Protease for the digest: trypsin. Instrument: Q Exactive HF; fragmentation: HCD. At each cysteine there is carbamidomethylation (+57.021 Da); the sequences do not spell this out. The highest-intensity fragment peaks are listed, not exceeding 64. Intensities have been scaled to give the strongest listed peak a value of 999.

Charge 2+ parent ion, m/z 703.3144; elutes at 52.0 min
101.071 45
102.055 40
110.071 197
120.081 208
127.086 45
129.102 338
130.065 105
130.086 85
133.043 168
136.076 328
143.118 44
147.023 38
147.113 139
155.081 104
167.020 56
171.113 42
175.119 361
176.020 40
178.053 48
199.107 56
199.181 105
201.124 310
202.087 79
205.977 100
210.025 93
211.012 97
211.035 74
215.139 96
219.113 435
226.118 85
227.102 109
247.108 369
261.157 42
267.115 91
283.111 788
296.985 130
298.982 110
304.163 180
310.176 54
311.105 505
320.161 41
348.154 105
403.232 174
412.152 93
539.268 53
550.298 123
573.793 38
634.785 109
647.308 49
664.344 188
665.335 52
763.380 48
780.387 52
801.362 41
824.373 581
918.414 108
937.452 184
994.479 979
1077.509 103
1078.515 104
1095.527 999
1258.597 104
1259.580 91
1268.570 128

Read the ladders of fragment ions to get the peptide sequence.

Taking the precursor at m/z 703.3144 with its charge of 2+, we get a neutral mass of 1404.614 Da.

y-ion ladder, read starting at the C-terminus, from H2O plus a proton (19.018):
y1 175.119: +156.101 = R
y2 304.163: +129.044 = E
y3 403.232: +99.069 = V
y4 550.298: +147.066 = F
y5 664.344: +114.046 = N
y6 824.373: +160.029 = C(+57.02)
y7 937.452: +113.079 = L/I
y8 994.479: +57.027 = G
y9 1095.527: +101.048 = T
y10 1258.597: +163.070 = Y
Spacing between the final y ion and MH+: 147.02 = M(+15.99)

b fragments, read from the N-terminus, starting with one proton (1.007):
b2 311.105: +310.098 = a gap that may be M(+15.99) + Y (this step gives no order)
b3 412.152: +101.047 = T

Peptide match M[+15.9949]YTGLCNFVER; calc. mass 1404.617 Da. The masses do not tell L from I, so that choice is not read from the ladders.

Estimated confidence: 0.99
Fragment ions: 102.055: imm(E), 120.081: imm(F), 133.043: imm(C(cam)), 136.076: imm(Y), 143.118: internal-GL-CO, 171.113: internal-GL, 175.119: y1, 247.108: b2-CH4SO, 283.111: a2, 304.163: y2, 311.105: b2, 348.154: b3-CH4SO, 403.232: y3, 412.152: b3, 539.268: y9-H2O++, 550.298: y4, 647.308: y5-NH3, 664.344: y5, 824.373: y6, 937.452: y7, 994.479: y8, 1077.509: y9-H2O, 1078.515: y9-NH3, 1095.527: y9, 1258.597: y10